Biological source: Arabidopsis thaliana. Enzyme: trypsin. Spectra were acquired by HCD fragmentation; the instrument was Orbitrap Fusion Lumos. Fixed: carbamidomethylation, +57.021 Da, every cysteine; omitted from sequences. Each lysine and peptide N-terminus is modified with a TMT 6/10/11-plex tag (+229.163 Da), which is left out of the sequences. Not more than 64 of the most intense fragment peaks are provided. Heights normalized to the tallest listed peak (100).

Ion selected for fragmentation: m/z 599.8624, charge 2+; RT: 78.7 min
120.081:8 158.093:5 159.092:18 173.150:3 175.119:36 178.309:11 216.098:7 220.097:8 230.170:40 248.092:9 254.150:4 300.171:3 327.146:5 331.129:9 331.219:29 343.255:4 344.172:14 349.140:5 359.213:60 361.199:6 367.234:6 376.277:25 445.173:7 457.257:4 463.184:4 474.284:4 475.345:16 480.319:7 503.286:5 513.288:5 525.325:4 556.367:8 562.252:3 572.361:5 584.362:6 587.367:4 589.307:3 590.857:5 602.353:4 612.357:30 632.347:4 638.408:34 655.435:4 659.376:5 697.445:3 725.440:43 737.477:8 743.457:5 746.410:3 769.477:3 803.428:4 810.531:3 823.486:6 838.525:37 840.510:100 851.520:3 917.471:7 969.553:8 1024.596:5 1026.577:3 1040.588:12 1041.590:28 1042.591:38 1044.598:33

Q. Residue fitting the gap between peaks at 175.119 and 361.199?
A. Here the gap is 186.080, a match for tryptophan (W) with its residue mass of 186.079.

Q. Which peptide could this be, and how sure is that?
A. EPGVLLWR
Estimated probability: 99%
Could also be: none

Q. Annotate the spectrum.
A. 158.093 (y1-NH3); 159.092 (imm. W); 175.119 (y1); 230.170 (whole tag); 254.150 (int. PGV); 300.171 (int. LW); 331.219 (a1); 344.172 (y2-NH3); 359.213 (b1); 361.199 (y2); 367.234 (int. PGVL); 457.257 (y3-NH3); 474.284 (y3); 480.319 (int. PGVLL); 513.288 (b3); 584.362 (a4); 587.367 (y4); 590.857 (prec-H2O(2+)); 612.357 (b4); 697.445 (a5); 725.440 (b5); 743.457 (y6); 810.531 (a6); 823.486 (y7-NH3); 838.525 (b6); 840.510 (y7); 1024.596 (b7)

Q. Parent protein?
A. 2-oxoisovalerate dehydrogenase subunit alpha 1, mitochondrial (At1g21400, Q9LPL5), residues 188 to 195 (not unique: other genes encoding it, 7).

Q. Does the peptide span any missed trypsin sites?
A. No missed cleavages.

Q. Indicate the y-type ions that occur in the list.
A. y1, y2, y3, y4, y6 and y7.

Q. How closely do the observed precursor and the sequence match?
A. Taking 599.8609 as the calculated m/z, the error equals +2.5 ppm.